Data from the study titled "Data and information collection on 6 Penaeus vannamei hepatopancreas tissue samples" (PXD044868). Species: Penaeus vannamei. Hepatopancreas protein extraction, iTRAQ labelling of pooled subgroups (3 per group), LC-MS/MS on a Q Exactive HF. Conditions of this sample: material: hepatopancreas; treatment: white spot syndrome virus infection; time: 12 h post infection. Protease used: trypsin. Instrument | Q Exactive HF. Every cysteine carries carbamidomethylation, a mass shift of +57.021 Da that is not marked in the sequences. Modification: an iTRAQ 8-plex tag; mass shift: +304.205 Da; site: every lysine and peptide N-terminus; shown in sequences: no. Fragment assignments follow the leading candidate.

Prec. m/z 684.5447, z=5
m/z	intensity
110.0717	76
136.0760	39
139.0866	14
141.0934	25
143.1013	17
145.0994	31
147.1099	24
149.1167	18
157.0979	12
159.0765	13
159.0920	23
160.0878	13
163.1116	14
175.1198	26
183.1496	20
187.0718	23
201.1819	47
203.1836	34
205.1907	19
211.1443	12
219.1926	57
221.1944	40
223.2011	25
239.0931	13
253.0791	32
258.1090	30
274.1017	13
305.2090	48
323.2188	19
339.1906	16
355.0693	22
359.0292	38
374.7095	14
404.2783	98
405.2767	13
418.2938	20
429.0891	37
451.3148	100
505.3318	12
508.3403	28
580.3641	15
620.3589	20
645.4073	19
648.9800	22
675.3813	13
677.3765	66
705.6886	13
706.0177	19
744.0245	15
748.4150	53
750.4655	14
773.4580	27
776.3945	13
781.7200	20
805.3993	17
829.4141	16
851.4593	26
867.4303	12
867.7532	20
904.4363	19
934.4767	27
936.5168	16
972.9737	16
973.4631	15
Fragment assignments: 451.3148 -> y1, 508.3403 -> y2, 645.4073 -> y3, 773.4580 -> y5, 936.5168 -> y6, 904.4363 -> y13^2, 972.9737 -> y14^2, 648.9800 -> y14^3, 705.6886 -> y16^3, 744.0245 -> y17^3, 781.7200 -> y18^3, 805.3993 -> y19^3, 867.4303 -> y21^3, 404.2783 -> b1, 505.3318 -> b2, 620.3589 -> b3, 677.3765 -> b4, 748.4150 -> b5, 934.4767 -> b7, 159.0765 -> AD-CO internal, 187.0718 -> AD internal, 258.1090 -> AAD internal, 274.1017 -> TDG internal, 110.0717 -> Imm-H, 136.0760 -> Imm-Y, 706.0177 -> y16^3 isotope
Proposed peptide: VTDGAADAALDGLHENTEFNHYGAHGK
Chance of being right: 0.99
Modifications: only the fixed ones
Chemical formula: C134[13C]14H224N42[15N]2O49
Calculated monoisotopic mass: 3417.6799 Da
Explained intensity: 48%
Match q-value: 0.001